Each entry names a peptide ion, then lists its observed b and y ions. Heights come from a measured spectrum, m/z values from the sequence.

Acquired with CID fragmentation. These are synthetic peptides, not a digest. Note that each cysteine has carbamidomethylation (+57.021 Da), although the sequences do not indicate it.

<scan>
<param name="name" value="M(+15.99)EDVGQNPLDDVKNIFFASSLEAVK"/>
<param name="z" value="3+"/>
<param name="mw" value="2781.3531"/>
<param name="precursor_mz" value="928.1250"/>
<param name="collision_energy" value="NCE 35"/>
<mass_to_charge>277.085 317.218 392.112 446.261 491.181 548.202 549.795 559.345 606.337 646.377 676.261 727.406 729.332 733.409 776.940 786.354 790.304 804.446 834.454 842.896 887.356 891.967 916.430 948.509 951.515 989.964 997.036 1000.440 1025.483 1054.057 1068.999 1098.583 1112.515 1115.467 1118.086 1146.597 1169.057 1196.131 1211.667 1230.494 1233.578 1253.645 1269.097 1318.631 1325.710 1329.563</mass_to_charge>
<RelativeIntensity>3 1 11 3 9 2 1 5 1 8 5 10 5 20 5 9 11 25 23 36 2 8 26 2 35 4 34 5 11 9 2 51 2 5 6 100 2 39 4 3 4 28 2 16 7 6</RelativeIntensity>
<ann>"b2" "y3" "b3" "y4" "b4" "b5" "y10²⁺" "y5" "y11²⁺" "y6" "b6" "y13²⁺" "b13²⁺" "y7" "y14²⁺" "b14²⁺" "b7" "y8" "y15²⁺" "b15²⁺" "b8" "y16²⁺" "b16²⁺" "y17²⁺" "y9" "b17²⁺" "y18²⁺" "b9" "b18²⁺" "y19²⁺" "b19²⁺" "y10" "b20²⁺" "b10" "y20²⁺" "y21²⁺" "b21²⁺" "y22²⁺" "y11" "b11" "b22²⁺" "y23²⁺" "b23²⁺" "b24²⁺" "y12" "b12"</ann>
</scan>

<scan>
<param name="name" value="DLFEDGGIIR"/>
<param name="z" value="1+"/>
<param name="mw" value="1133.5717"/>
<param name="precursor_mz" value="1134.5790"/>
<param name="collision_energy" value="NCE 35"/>
<mass_to_charge>458.309 505.229 515.330 630.357 734.299 759.400 847.383 906.468 960.467 1019.552</mass_to_charge>
<RelativeIntensity>1 1 97 18 5 1 4 5 1 100</RelativeIntensity>
<ann>"y4" "b4" "y5" "y6" "b7" "y7" "b8" "y8" "b9" "y9"</ann>
</scan>

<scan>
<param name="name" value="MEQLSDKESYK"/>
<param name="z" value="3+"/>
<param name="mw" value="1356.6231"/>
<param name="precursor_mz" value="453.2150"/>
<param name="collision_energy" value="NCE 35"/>
<mass_to_charge>261.090 310.176 327.676 389.149 397.208 428.706 485.248 502.233 526.251 549.277 606.266 613.799 654.346 704.292 856.405</mass_to_charge>
<RelativeIntensity>14 1 4 5 3 10 14 1 4 74 4 100 2 1 2</RelativeIntensity>
<ann>"b2" "y2" "y5²⁺" "b3" "y3" "y7²⁺" "y8²⁺" "b4" "y4" "y9²⁺" "b10²⁺" "y10²⁺" "y5" "b6" "y7"</ann>
</scan>

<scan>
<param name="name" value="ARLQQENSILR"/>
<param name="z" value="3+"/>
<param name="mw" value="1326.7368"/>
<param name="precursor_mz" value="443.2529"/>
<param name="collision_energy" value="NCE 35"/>
<mass_to_charge>175.119 228.146 235.148 244.663 288.203 299.177 301.685 341.230 363.698 366.206 401.287 420.720 430.235 464.236 469.288 488.319 494.265 520.778 550.807 577.320 597.347 602.362 726.389 731.405 840.432</mass_to_charge>
<RelativeIntensity>5 7 8 3 27 34 7 12 100 5 29 36 8 39 31 36 2 8 3 5 15 54 8 8 3</RelativeIntensity>
<ann>"y1" "b2" "b4²⁺" "y4²⁺" "y2" "b5²⁺" "y5²⁺" "b3" "b6²⁺" "y6²⁺" "y3" "b7²⁺" "y7²⁺" "b8²⁺" "b4" "y4" "y8²⁺" "b9²⁺" "y9²⁺" "b10²⁺" "b5" "y5" "b6" "y6" "b7"</ann>
</scan>

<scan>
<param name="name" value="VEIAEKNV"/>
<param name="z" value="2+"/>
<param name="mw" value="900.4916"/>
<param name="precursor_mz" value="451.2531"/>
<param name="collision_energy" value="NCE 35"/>
<mass_to_charge>229.118 232.129 335.692 337.198 342.202 360.224 392.714 401.719 413.239 489.267 542.282 560.304 670.377 673.388 784.420 802.430</mass_to_charge>
<RelativeIntensity>70 6 1 11 20 8 22 3 12 16 10 48 12 100 16 6</RelativeIntensity>
<ann>"b2" "y2" "b6²⁺" "y6²⁺" "b3" "y3" "b7²⁺" "y7²⁺" "b4" "y4" "b5" "y5" "b6" "y6" "b7" "y7"</ann>
</scan>

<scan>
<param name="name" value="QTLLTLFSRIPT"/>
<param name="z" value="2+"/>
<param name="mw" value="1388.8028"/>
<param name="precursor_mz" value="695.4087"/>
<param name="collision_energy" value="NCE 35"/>
<mass_to_charge>217.118 330.202 417.248 456.282 486.303 524.313 530.811 557.329 573.336 587.353 635.880 670.413 720.404 817.482 833.488 904.514 934.536 1047.620 1060.615 1160.704 1173.699</mass_to_charge>
<RelativeIntensity>22 4 2 2 3 1 31 2 12 22 21 6 9 2 5 2 6 3 12 1 100</RelativeIntensity>
<ann>"y2" "y3" "y7²⁺" "b4" "y4" "y9²⁺" "b9²⁺" "b5" "y5" "b10²⁺" "b11²⁺" "b6" "y6" "b7" "y7" "b8" "y8" "y9" "b9" "y10" "b10"</ann>
</scan>

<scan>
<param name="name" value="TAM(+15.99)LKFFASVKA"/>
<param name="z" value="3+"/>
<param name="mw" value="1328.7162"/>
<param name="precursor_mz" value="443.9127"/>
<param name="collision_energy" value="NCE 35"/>
<mass_to_charge>173.092 202.629 218.150 238.147 281.157 311.682 317.218 320.127 354.691 385.216 404.250 428.225 433.212 449.263 463.744 475.287 505.805 507.260 556.794 561.307 579.323 614.842 620.842 622.356 708.375 769.424 855.443</mass_to_charge>
<RelativeIntensity>10 1 5 3 2 5 4 4 7 13 29 22 6 2 2 26 28 3 4 4 100 19 16 11 5 3 2</RelativeIntensity>
<ann>"b2" "y4²⁺" "y2" "y5²⁺" "b5²⁺" "y6²⁺" "y3" "b3" "b6²⁺" "y7²⁺" "y4" "b7²⁺" "b4" "y8²⁺" "b8²⁺" "y5" "y9²⁺" "b9²⁺" "b10²⁺" "b5" "y10²⁺" "y11²⁺" "b11²⁺" "y6" "b6" "y7" "b7"</ann>
</scan>

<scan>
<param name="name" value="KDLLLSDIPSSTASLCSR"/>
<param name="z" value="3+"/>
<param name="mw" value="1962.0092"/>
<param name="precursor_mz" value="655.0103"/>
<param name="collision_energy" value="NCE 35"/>
<mass_to_charge>262.151 268.136 347.171 357.213 393.224 422.182 441.211 449.766 470.297 484.727 498.292 533.253 535.266 541.808 583.381 585.324 589.795 622.298 635.848 647.309 670.413 671.367 690.825 693.335 714.883 747.367 771.425 785.440 794.383 803.909 851.440 860.451 881.415 894.956 898.524 917.964 968.447 1065.499 1082.609</mass_to_charge>
<RelativeIntensity>5 2 2 5 7 41 5 5 5 5 9 98 30 18 25 11 11 100 70 9 7 34 16 36 18 30 43 18 14 36 9 20 11 11 75 16 7 9 5</RelativeIntensity>
<ann>"y2" "y4²⁺" "y6²⁺" "b3" "b7²⁺" "y3" "y8²⁺" "b8²⁺" "b4" "y9²⁺" "b9²⁺" "y10²⁺" "y4" "b10²⁺" "b5" "b11²⁺" "y11²⁺" "y5" "b12²⁺" "y12²⁺" "b6" "b13²⁺" "y13²⁺" "y6" "b14²⁺" "y14²⁺" "b15²⁺" "b7" "y7" "y15²⁺" "b16²⁺" "y16²⁺" "y8" "b17²⁺" "b8" "y17²⁺" "y9" "y10" "b10"</ann>
</scan>

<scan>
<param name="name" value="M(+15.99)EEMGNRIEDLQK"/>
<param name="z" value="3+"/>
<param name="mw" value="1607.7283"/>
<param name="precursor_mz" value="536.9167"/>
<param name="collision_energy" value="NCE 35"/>
<mass_to_charge>194.631 277.085 388.255 406.128 432.671 451.259 489.213 503.282 508.280 602.311 611.247 632.325 666.832 667.789 708.233 731.354 745.409</mass_to_charge>
<RelativeIntensity>2 9 18 14 5 5 5 11 9 61 14 7 100 14 2 23 5</RelativeIntensity>
<ann>"y3²⁺" "b2" "y3" "b3" "b7²⁺" "y7²⁺" "b8²⁺" "y4" "y8²⁺" "y10²⁺" "b10²⁺" "y5" "y11²⁺" "b11²⁺" "b6" "y12²⁺" "y6"</ann>
</scan>

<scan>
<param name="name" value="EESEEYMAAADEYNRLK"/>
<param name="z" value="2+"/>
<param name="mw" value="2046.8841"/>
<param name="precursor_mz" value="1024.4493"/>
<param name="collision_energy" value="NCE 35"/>
<mass_to_charge>346.124 416.298 530.341 540.278 575.796 604.210 641.316 693.404 722.848 767.273 787.369 822.447 851.891 894.854 895.407 898.313 937.474 951.397 959.928 969.351 1008.511 1040.388 1079.548 1111.425 1150.585 1226.452 1281.626 1355.494 1444.689 1573.732 1788.702 1789.806 1901.786</mass_to_charge>
<RelativeIntensity>7 3 8 3 5 3 8 28 7 5 27 92 10 7 65 15 60 43 33 17 77 10 72 8 100 10 58 5 32 8 8 5 12</RelativeIntensity>
<ann>"b3" "y3" "y4" "y9²⁺" "y10²⁺" "b5" "y11²⁺" "y5" "y12²⁺" "b6" "y13²⁺" "y6" "y14²⁺" "b15²⁺" "y15²⁺" "b7" "y7" "b16²⁺" "y16²⁺" "b8" "y8" "b9" "y9" "b10" "y10" "b11" "y11" "b12" "y12" "y13" "b15" "y15" "b16"</ann>
</scan>

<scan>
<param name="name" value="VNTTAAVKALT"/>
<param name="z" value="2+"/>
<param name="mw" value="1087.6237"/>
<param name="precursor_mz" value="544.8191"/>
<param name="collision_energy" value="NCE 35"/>
<mass_to_charge>214.119 233.150 304.187 315.166 393.229 416.214 428.748 432.282 438.263 485.290 487.251 495.285 531.350 558.288 602.387 657.357 673.424 774.472 785.452 856.489 875.520 969.573 989.563</mass_to_charge>
<RelativeIntensity>5 5 1 6 1 3 22 21 3 100 12 8 13 6 15 10 14 10 3 27 14 31 1</RelativeIntensity>
<ann>"b2" "y2" "y3" "b3" "b8²⁺" "b4" "b9²⁺" "y4" "y9²⁺" "b10²⁺" "b5" "y10²⁺" "y5" "b6" "y6" "b7" "y7" "y8" "b8" "b9" "y9" "b10" "y10"</ann>
</scan>

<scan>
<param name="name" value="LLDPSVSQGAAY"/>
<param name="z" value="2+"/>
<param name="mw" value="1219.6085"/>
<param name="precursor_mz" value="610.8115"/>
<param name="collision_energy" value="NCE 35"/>
<mass_to_charge>182.081 227.175 253.118 342.202 381.177 509.235 526.287 596.267 625.356 695.336 712.388 840.446 879.421 968.505 1039.542</mass_to_charge>
<RelativeIntensity>5 1 5 7 2 4 2 100 86 2 5 5 12 11 19</RelativeIntensity>
<ann>"y1" "b2" "y2" "b3" "y4" "y5" "b5" "y6" "b6" "y7" "b7" "b8" "y9" "b10" "b11"</ann>
</scan>

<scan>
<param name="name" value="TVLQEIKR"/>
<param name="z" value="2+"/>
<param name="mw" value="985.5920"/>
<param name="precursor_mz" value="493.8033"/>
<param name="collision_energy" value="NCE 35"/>
<mass_to_charge>175.119 201.123 303.214 314.207 337.203 393.745 416.298 442.266 443.279 545.341 571.309 673.399 684.393 786.483</mass_to_charge>
<RelativeIntensity>7 21 5 4 3 100 10 2 7 23 3 36 3 64</RelativeIntensity>
<ann>"y1" "b2" "y2" "b3" "y5²⁺" "y6²⁺" "y3" "b4" "y7²⁺" "y4" "b5" "y5" "b6" "y6"</ann>
</scan>

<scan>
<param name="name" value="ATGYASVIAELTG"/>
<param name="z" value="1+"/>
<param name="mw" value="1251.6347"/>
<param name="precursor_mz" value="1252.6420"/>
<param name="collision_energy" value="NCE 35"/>
<mass_to_charge>490.251 603.335 650.314 702.403 763.398 789.435 834.436 860.472 963.478 1023.536 1076.562 1080.557 1177.610 1181.605</mass_to_charge>
<RelativeIntensity>1 3 3 2 12 3 9 2 35 1 75 4 100 11</RelativeIntensity>
<ann>"y5" "y6" "b7" "y7" "b8" "y8" "b9" "y9" "b10" "y10" "b11" "y11" "b12" "y12"</ann>
</scan>